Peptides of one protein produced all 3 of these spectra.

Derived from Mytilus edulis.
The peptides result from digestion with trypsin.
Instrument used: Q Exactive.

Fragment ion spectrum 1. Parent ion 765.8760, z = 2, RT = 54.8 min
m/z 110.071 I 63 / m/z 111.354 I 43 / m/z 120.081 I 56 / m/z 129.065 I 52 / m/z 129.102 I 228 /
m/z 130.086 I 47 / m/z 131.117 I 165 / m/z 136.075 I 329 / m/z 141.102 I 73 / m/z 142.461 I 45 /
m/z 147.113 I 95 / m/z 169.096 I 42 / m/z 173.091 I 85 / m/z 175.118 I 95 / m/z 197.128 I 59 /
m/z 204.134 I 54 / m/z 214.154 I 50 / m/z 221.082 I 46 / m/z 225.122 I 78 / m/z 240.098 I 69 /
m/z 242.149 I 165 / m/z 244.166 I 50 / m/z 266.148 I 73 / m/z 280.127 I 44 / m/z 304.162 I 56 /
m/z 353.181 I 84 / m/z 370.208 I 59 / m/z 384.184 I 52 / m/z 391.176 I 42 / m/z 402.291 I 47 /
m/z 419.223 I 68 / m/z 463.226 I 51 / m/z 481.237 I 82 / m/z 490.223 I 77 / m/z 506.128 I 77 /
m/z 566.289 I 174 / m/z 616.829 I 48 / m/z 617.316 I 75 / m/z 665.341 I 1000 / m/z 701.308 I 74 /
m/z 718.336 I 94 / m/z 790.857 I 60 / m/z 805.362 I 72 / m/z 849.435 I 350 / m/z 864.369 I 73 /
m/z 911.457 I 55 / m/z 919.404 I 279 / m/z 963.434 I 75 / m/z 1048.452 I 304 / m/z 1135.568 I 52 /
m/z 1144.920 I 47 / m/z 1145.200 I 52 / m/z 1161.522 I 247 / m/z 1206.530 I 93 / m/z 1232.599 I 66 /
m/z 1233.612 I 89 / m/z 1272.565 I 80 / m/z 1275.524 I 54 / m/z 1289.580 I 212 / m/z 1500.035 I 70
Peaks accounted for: 175.118 = y1, 304.162 = y2, 490.223 = y4, 718.336 = y6, 805.362 = y7, 919.404 = y8, 1048.452 = y9, 1161.522 = y10, 1289.580 = y11, 242.149 = b2, 370.208 = b3, 701.308 = y6-NH3, 1272.565 = y11-NH3, 225.122 = b2-NH3, 353.181 = b3-NH3, 214.154 = a2
Proposed peptide: LQQLENSVEGEER
Probability correct: 99%

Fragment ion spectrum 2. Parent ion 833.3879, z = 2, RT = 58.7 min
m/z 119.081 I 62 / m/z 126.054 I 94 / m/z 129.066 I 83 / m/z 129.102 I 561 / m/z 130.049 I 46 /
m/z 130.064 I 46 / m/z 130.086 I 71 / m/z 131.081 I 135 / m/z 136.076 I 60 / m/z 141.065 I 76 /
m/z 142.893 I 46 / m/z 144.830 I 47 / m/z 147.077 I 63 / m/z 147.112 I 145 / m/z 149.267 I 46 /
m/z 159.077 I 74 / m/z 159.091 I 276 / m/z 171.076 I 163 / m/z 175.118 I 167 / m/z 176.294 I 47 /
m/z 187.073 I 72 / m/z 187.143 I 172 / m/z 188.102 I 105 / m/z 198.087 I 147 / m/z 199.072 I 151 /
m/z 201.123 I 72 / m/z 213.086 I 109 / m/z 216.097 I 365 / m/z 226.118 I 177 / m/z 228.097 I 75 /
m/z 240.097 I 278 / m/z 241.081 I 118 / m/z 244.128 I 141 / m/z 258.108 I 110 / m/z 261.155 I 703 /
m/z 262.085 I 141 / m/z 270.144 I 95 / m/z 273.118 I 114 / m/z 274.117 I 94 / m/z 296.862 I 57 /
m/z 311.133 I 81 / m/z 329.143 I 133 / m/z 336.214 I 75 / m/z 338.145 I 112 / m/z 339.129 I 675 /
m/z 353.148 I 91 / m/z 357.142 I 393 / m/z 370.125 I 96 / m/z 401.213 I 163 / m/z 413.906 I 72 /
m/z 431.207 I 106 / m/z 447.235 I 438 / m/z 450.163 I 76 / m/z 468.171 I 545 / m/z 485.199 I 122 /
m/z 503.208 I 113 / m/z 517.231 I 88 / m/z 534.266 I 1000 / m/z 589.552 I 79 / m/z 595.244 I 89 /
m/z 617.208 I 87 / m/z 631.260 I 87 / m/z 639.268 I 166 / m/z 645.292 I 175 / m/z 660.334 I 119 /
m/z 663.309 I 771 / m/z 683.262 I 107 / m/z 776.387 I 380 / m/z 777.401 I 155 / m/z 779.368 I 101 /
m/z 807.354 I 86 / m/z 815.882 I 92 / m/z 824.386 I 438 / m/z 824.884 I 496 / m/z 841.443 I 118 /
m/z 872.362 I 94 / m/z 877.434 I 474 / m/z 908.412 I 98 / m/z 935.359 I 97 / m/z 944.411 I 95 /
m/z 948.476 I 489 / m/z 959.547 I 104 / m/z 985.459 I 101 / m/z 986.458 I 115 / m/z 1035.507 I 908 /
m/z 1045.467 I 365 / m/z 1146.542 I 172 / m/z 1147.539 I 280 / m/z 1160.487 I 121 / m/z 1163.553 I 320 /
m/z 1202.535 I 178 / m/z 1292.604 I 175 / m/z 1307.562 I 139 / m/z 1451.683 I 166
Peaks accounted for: 147.112 = y1, 261.155 = y2, 447.235 = y3, 534.266 = y4, 663.309 = y5, 776.387 = y6, 877.434 = y7, 948.476 = y8, 1035.507 = y9, 1163.553 = y10, 1292.604 = y11, 216.097 = b2, 273.118 = b3, 503.208 = b5, 631.260 = b6, 129.102 = y1-H2O, 130.086 = y1-NH3, 244.128 = y2-NH3, 517.231 = y4-NH3, 645.292 = y5-H2O, 1146.542 = y10-NH3, 198.087 = b2-H2O, 199.072 = b2-NH3, 357.142 = b4-NH3, 485.199 = b5-H2O, 872.362 = b9-H2O, 985.459 = b10-H2O, 188.102 = a2, 824.386 = parent-H2O^2, 824.884 = parent-NH3^2, 131.081 = int(GT-CO), 141.065 = int(GT-H2O), 159.077 = int(GT), 240.097 = int(EQ-H2O), 258.108 = int(EQ), 274.117 = int(SW), 159.091 = imm W, 986.458 = b10-H2O 13C
Proposed peptide: QSGTEQSATIESWNK
Probability correct: 99%

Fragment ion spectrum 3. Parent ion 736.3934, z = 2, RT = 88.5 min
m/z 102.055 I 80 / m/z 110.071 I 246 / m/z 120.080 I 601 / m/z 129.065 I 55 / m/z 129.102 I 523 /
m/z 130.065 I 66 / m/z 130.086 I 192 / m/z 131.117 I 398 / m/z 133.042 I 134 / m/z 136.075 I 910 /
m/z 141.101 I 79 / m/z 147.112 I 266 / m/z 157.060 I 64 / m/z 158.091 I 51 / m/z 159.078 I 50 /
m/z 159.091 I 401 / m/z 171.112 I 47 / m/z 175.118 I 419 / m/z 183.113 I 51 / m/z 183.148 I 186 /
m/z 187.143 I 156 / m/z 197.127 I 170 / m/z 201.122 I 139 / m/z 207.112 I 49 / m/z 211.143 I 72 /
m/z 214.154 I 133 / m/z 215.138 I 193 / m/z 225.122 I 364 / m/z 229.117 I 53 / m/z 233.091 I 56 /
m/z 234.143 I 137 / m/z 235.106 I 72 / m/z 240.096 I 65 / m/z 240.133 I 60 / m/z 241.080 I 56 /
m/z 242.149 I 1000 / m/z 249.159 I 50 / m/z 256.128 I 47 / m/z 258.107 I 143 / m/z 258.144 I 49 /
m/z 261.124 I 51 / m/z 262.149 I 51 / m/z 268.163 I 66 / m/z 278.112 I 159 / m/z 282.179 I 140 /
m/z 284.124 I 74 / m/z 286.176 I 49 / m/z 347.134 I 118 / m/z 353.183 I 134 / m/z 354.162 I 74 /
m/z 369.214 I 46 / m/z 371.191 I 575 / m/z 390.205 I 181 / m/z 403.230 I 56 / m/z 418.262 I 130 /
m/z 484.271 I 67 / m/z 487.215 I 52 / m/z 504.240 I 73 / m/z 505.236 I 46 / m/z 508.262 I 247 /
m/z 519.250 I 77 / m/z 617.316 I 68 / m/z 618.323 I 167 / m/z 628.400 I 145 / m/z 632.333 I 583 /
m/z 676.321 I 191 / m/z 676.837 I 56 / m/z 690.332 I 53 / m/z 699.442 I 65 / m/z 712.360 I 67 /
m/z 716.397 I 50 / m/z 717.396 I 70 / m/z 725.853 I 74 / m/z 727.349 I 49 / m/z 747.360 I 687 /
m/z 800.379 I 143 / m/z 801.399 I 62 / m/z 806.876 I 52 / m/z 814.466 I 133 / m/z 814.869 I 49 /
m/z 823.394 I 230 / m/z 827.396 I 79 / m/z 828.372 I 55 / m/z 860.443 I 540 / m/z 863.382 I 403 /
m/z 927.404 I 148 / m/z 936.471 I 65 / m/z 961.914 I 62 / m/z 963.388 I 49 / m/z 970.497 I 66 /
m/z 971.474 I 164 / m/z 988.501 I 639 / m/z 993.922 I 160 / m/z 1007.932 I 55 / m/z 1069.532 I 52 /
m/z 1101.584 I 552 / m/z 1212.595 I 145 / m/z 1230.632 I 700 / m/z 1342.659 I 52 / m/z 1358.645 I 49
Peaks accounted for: 175.118 = y1, 262.149 = y2, 390.205 = y3, 519.250 = y4, 632.333 = y5, 747.360 = y6, 860.443 = y7, 988.501 = y8, 1101.584 = y9, 1230.632 = y10, 242.149 = b2, 371.191 = b3, 484.271 = b4, 158.091 = y1-NH3, 970.497 = y8-H2O, 971.474 = y8-NH3, 225.122 = b2-NH3, 353.183 = b3-H2O, 354.162 = b3-NH3, 214.154 = a2, 201.122 = int(ID-CO), 229.117 = int(ID), 240.096 = int(QE-H2O), 258.107 = int(QE), 102.055 = imm E
Proposed peptide: LQELQIDLEQSR
Probability correct: 99%

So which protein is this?
RRBP1 (MEDL_53555, A0A8S3U668).

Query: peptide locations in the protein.
QSGTEQSATIESWNK (270-284), LQQLENSVEGEER (853-865), LQELQIDLEQSR (871-882).

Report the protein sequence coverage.
The protein has 1074 residues and they cover 40 of them (4%).